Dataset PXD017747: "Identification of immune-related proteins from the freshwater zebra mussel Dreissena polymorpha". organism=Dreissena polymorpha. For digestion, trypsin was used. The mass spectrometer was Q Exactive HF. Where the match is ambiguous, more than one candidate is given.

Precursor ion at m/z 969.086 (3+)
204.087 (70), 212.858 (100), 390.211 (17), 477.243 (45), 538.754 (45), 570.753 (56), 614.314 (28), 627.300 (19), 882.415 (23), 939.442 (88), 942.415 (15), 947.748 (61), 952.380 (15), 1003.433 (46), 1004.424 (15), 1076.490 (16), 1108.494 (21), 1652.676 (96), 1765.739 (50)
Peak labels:
390.211  y3+
477.243  y4+
538.754  y10-CH4SO++
570.753  y10++
627.300  y11++
882.415  y8-CH4SO+
939.442  y9-CH4SO+
1003.433  y9+
1108.494  b10+
1652.676  b15+
1765.739  b16+
First choice: RSGIAEYSEDNAEDDLHGGM[Oxidation]QHSQSR - 90%
Intensity explained: 61%
Backbone bonds with an ion: 6 of 25
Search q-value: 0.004